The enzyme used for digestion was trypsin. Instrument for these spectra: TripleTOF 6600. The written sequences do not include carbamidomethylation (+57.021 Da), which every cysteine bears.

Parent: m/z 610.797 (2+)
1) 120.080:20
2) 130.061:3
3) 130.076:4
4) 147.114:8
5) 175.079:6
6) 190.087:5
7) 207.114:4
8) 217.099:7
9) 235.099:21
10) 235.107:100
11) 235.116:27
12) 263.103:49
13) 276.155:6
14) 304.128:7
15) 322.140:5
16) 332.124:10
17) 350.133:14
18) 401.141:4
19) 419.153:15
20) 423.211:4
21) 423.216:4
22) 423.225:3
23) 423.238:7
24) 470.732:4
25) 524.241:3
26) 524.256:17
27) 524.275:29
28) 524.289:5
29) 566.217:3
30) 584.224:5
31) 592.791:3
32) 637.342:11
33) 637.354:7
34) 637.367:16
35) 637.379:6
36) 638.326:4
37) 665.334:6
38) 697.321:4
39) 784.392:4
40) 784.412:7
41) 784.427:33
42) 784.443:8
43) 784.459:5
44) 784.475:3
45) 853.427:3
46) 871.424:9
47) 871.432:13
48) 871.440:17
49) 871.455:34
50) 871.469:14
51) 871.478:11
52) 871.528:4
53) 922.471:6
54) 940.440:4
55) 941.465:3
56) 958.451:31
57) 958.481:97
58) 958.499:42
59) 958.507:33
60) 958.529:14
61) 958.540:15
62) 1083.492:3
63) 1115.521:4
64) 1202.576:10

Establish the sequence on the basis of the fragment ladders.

The precursor ion (m/z 610.797, charge 2+) has a neutral mass of 1219.579 Da.

y series (read from the C-terminus; start 19.018, water plus a proton):
y1 147.114: +128.096 = K
y2 276.155: +129.041 = E
y3 423.225: +147.070 = F
y4 524.275: +101.050 = T
y5 637.354: +113.079 = L/I
y6 784.427: +147.073 = F
y7 871.455: +87.028 = S
y8 958.481: +87.026 = S
Last y -> MH+ (whole peptide): 262.11 = tentatively D + F, order unknown

We read the b series from the N-terminus, starting from a proton (1.007):
b2 263.103: +262.096 = tentatively D + F, or M + M, order unknown
b3 350.133: +87.030 = S
b5 584.224: +234.091 = tentatively A + Y, or F + S, order unknown
b6 697.321: +113.097 = L/I

Combined: [gap 262.096]SSFLTFEK. These steps give only the mass of each gap. Read L as L or I.

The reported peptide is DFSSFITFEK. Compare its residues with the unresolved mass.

DF weighs 262.095, for the gap of 262.096.
Its calculated mass is 1219.576 Da, and the precursor gives 1219.579.

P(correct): 99%
Marked peaks:
- a(2), 235.107
- y(8), 958.481
- b(2), 263.103
- y(7), 871.455
- y(6), 784.427
- y(4), 524.275
- imm(F), 120.080
- b(4)-H2O, 419.153
- b(3), 350.133
- b(3)-H2O, 332.124
- y(1), 147.114
- y(5), 637.354
- y(2), 276.155
- a(3), 322.140
- b(5), 584.224
- b(6), 697.321
- y(8)-NH3, 941.465
- y(3), 423.225
- b(5)-H2O, 566.217